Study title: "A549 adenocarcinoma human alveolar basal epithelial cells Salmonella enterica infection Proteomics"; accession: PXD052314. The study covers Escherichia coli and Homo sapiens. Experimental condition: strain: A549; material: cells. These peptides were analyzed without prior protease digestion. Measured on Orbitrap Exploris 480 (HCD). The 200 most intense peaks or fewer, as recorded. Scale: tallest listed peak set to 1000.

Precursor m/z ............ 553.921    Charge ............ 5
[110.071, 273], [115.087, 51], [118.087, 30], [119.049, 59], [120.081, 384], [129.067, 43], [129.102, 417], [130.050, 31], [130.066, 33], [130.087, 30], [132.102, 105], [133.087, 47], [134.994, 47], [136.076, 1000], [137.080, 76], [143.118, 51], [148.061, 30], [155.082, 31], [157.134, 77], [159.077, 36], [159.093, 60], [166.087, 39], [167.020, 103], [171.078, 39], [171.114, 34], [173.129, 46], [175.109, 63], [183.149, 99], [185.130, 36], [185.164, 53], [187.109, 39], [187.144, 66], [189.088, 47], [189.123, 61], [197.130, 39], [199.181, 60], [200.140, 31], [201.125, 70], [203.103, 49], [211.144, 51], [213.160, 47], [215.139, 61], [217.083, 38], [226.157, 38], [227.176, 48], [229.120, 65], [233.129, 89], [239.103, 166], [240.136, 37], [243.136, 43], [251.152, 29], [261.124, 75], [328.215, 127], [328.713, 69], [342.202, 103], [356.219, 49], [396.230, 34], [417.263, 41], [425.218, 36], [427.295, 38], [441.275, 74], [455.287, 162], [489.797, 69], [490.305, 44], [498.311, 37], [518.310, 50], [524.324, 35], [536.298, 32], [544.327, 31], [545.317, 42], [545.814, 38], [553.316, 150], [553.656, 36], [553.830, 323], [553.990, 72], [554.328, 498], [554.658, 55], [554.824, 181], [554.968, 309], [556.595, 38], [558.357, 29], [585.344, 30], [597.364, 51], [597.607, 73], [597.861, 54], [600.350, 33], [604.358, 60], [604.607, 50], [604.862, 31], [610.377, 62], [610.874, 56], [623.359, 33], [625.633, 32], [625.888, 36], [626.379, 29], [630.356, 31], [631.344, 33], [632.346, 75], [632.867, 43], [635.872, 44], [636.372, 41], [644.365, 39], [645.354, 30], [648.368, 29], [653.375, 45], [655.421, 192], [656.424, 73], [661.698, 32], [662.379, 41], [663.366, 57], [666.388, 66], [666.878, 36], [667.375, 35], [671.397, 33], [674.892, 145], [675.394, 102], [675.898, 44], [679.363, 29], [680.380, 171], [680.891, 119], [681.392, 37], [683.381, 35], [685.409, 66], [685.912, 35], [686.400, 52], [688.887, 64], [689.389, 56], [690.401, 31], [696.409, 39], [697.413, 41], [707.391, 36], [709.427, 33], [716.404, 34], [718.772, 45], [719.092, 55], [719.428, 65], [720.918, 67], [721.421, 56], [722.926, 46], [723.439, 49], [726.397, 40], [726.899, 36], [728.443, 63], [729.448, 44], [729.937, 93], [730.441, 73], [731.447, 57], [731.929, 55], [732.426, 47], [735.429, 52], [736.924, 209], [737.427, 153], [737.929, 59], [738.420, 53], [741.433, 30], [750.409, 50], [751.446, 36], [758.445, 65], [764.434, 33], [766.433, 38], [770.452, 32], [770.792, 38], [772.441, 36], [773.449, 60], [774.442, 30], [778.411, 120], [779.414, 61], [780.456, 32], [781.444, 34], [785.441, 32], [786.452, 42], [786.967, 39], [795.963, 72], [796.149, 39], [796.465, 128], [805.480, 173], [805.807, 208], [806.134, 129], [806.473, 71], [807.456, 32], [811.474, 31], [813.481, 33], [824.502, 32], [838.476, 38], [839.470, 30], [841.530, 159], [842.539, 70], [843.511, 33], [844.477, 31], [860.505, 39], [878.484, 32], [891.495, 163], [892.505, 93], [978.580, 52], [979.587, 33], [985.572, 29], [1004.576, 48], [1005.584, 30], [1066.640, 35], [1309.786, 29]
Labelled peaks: 239.103 y2, 417.263 b3, 518.310 b4, 728.443 b6, 841.530 b7, 978.580 b8, 489.797 b8++, 610.377 b10++, 674.892 b11++, 795.963 b13++, 718.772 b18+++, 805.480 b20+++, 644.365 y11-NH3++, 597.364 b5-H2O, 356.219 b6-NH3++, 824.502 b7-NH3, 545.317 b9-NH3++, 666.388 b11-NH3++, 722.926 b12-NH3++, 696.409 internal PKPIPY, 110.071 imm H, 120.081 imm F, 136.076 imm Y, 137.080 imm Y iso1, 545.814 b9-NH3++ iso1, 610.874 b10++ iso1, 675.394 b11++ iso1, 675.898 b11++ iso2, 729.448 b6 iso1, 796.465 b13++ iso1, 842.539 b7 iso1, 979.587 b8 iso1
Best candidate: RIFTPLLHQIELEKPKPIPYIYG
Reliability: 0.99
Not ruled out: -
Molecular formula: C134H209N31O32; Calculated monoisotopic mass: 2764.5680 Da; From protein: Glucose-6-phosphate 1-dehydrogenase (G6PD, P11413); Position in protein: 463-485; Taxon: Homo sapiens